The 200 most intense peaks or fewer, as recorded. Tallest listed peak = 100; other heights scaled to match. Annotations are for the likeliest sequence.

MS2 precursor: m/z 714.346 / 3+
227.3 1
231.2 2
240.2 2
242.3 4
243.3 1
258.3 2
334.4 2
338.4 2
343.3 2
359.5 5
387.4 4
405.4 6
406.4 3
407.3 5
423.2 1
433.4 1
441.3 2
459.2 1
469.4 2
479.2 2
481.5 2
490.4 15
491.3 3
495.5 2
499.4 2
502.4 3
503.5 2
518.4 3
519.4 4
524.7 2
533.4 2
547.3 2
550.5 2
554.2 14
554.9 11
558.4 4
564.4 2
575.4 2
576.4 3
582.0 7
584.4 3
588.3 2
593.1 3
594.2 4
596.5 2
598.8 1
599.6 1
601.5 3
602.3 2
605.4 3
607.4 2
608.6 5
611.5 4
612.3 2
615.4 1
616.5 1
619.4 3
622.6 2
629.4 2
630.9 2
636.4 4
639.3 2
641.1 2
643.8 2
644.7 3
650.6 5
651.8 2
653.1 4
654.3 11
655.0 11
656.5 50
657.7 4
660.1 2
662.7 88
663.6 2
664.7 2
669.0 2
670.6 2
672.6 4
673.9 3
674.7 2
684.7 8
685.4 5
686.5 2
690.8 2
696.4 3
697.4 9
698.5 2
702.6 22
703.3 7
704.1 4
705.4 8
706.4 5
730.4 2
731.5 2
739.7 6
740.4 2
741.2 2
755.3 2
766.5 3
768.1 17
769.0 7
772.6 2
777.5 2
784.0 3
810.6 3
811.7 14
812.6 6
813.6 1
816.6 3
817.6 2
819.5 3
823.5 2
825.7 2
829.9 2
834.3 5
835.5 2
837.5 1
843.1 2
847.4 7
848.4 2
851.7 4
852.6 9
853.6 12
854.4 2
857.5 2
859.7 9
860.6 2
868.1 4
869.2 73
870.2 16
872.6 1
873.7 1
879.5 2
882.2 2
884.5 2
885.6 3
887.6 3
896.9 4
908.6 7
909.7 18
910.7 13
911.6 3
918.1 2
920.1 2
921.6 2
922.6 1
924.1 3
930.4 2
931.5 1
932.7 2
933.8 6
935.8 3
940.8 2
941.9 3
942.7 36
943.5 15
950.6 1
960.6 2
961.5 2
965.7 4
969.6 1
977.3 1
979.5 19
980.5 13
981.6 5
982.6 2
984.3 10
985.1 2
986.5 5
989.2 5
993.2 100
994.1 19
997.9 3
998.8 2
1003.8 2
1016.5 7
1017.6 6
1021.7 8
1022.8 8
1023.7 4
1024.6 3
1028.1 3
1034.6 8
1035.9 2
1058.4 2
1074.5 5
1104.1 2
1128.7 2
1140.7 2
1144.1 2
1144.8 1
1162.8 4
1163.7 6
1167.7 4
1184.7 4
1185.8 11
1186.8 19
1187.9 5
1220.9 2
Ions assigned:
mz,ion
405.4,b4
490.4,y9++
554.2,y10++
607.4,b6
654.3,y12++
656.5,y19-H2O+++
662.7,y19+++
768.1,y15++
811.7,y16++
834.3,b9
835.5,b9 isotope
869.2,y17++
921.6,b10
922.6,b10 isotope
942.7,y18++
979.5,y9
980.5,y9 isotope
993.2,y19++
1034.6,b11
Assignment: GVTFDSGGISLKPGTAMDEMK 99%
Calculated monoisotopic mass: 2140.0180 Da
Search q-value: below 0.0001
Precursor neutral mass: 2140.016 Da
Order not fixed by the main ion series: G1-V2, G7-I9, P13-K21

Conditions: Species listed for the study: Bathymodiolus thermophilus and Bathymodiolus azoricus. Conditions of this sample: material: gill tissue. The proteins were cleaved with trypsin. The fragment scans are low resolution (about ±0.5 m/z).